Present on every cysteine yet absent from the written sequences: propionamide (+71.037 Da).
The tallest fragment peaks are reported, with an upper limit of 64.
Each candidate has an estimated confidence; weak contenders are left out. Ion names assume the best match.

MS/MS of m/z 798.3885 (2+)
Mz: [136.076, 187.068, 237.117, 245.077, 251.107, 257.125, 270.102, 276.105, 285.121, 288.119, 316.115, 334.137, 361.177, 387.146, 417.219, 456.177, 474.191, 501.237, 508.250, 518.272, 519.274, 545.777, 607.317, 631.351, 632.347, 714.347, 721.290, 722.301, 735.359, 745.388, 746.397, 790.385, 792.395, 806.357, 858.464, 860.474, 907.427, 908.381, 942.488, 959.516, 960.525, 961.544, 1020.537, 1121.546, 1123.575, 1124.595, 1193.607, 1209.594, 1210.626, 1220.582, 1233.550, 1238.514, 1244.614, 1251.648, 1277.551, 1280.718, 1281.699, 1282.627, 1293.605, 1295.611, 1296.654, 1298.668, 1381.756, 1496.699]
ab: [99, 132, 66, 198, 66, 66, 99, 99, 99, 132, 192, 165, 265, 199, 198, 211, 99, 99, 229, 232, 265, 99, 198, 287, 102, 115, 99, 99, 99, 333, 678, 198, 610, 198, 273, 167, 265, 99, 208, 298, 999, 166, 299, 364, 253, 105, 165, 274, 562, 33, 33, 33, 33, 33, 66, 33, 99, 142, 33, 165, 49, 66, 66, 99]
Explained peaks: 745.39: y6 | 959.52: y8 | 631.35: y5 | 858.46: y7 | 518.27: y4 | 456.18: b5-H2O | 942.49: y8-NH3 | 387.15: b4 | 417.22: y3 | 316.12: b3 | 187.07: b2 | 288.12: a3 | 136.08: Y immonium | 474.19: b5 | 501.24: y4-NH3 | 1293.61: b12
Interpretation: ADEASYTINLTNQR, probability 0.99
Modified residues: none
Monoisotopic mass: 1594.7587 Da
From protein: Titin (A0A8P4FY84)
Residues: 5436-5449
Probably mixed in: TGGSCTLDGQVFADR, 2+, precursor 799.37. Ions: 508.25: y4 | 607.32: y5 | 792.40: y7 | 907.43: y8 | 1121.55: y10

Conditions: Sample: Dicentrarchus labrax. The sample: run type: pooled QC. Enzymatic digestion was performed using trypsin. The instrument in this experiment was TripleTOF 5600.